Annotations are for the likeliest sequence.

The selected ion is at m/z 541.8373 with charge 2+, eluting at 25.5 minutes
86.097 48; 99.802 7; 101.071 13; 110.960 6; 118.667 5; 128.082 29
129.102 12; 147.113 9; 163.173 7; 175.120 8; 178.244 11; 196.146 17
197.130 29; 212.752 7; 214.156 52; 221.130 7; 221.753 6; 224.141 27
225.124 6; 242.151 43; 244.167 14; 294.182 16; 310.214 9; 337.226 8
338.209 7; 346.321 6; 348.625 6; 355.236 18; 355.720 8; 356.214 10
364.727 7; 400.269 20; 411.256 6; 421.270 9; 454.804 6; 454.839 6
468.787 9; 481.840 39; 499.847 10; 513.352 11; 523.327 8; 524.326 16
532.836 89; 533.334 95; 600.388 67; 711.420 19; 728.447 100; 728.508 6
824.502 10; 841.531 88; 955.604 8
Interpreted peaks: 147.113: y1; 244.167: y2; 400.269: y3; 513.352: y4; 600.388: y5; 728.447: y6; 364.727: y6(2+); 841.531: y7; 421.270: y7(2+); 242.151: b2; 355.236: b3; 468.787: b8(2+); 129.102: y1-H2O; 711.420: y6-NH3; 355.720: y6-H2O(2+); 356.214: y6-NH3(2+); 824.502: y7-NH3; 224.141: b2-H2O; 225.124: b2-NH3; 337.226: b3-H2O; 338.209: b3-NH3; 411.256: b7-H2O(2+); 101.071: a1; 214.156: a2; 532.836: prec-H2O(2+); 86.097: imm L/I; 533.334: prec-H2O(2+) M+1
Likeliest peptide: QLIQSIRPK
ID confidence: 0.99
PTMs: none
Molecular formula: C48H87N15O13
Matched intensity: 75%
Cleavages seen: 7 of 8
Neutral mass: 1081.660 Da

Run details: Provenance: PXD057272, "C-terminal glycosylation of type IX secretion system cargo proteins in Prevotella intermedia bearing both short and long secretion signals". The sample was sourced from Prevotella intermedia ATCC 25611 = DSM 20706. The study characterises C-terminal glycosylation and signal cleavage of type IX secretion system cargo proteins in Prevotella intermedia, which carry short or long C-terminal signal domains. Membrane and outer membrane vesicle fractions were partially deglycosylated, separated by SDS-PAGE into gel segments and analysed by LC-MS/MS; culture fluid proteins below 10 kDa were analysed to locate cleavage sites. Recorded for this sample: strain: ATCC 25611; medium: brain-heart infusion and tryptic soy broth with hemin, vitamin K and cysteine; time: 24 h growth. Digestion of the proteins employed trypsin. The data come from Orbitrap Fusion Lumos.